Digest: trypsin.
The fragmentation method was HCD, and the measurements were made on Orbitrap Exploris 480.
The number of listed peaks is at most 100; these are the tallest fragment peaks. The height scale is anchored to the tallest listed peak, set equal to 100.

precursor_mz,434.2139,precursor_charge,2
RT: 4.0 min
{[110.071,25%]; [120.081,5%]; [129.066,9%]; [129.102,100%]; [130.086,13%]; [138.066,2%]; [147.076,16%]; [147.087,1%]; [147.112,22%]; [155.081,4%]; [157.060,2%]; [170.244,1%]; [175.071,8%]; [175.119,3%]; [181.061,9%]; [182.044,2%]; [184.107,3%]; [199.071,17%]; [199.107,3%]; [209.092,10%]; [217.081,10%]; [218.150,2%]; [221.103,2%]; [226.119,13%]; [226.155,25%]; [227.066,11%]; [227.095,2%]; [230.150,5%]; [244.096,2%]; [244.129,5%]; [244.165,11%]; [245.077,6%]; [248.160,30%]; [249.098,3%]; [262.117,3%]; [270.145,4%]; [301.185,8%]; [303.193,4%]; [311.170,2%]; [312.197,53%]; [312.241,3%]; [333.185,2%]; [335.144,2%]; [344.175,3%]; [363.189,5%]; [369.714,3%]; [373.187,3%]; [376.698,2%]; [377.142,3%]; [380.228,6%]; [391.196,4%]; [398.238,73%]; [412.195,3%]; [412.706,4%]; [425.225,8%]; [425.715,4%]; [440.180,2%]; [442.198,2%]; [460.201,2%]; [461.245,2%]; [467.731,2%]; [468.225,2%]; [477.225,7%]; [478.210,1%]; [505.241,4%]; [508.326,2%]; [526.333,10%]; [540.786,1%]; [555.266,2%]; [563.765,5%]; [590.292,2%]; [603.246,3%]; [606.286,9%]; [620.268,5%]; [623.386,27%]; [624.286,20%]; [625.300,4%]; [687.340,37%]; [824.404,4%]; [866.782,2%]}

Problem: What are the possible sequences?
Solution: DKFNDTK - confident

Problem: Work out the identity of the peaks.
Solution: 120.08: imm F, 129.10: y1-H2O, 130.09: y1-NH3, 147.11: y1, 226.12: b2-H2O, 230.15: y2-H2O, 244.13: b2, 248.16: y2, 363.19: y3, 373.19: b3-H2O, 376.70: y6^2, 377.14: FND internal, 391.20: b3, 460.20: y4-NH3, 477.23: y4, 505.24: b4, 603.25: b5-NH3, 606.29: y5-H2O, 620.27: b5, 624.29: y5
Looks chimeric with: SSSSQHPEQTGR, 3+, precursor 434.20. Ions: 175.07: b2, 175.12: y1, 333.19: y3, 461.25: y4, 687.34: y6, 824.40: y7